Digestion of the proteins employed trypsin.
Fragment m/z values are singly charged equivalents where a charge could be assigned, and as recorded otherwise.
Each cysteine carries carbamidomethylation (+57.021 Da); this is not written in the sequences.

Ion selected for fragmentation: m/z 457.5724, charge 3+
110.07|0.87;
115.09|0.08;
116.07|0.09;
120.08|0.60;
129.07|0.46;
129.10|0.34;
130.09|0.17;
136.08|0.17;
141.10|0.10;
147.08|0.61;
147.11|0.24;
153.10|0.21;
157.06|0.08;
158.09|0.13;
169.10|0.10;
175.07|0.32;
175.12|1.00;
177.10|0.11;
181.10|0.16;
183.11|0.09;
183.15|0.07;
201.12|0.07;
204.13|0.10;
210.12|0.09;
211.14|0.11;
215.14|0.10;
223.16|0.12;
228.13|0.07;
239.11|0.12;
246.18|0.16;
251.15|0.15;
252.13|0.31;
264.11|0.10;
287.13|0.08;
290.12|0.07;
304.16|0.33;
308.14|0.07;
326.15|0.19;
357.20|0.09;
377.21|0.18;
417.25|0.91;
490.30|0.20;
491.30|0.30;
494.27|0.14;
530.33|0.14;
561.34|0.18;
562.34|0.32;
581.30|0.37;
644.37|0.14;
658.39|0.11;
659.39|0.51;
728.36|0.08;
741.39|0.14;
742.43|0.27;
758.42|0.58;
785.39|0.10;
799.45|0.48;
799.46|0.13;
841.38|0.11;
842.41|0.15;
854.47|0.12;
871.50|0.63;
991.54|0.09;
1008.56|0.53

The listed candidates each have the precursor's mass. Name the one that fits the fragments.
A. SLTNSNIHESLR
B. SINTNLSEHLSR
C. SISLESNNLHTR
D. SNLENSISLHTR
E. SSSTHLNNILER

E.

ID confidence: 99%
Peak assignments:
- imm. H, 110.07
- a2, 147.08
- b2-H2O, 157.06
- y1-NH3, 158.09
- b2, 175.07
- y1, 175.12
- internal HL-CO, 223.16
- internal LN, 228.13
- internal TH, 239.11
- internal HL, 251.15
- y2-NH3, 287.13
- y2, 304.16
- internal STH-H2O, 308.14
- internal STH, 326.15
- y3, 417.25
- y4, 530.33
- y5, 644.37
- y6-NH3, 741.39
- y6, 758.42
- b8, 841.38
- y7-NH3, 854.47
- y7, 871.50
- y8-NH3, 991.54
- y8, 1008.56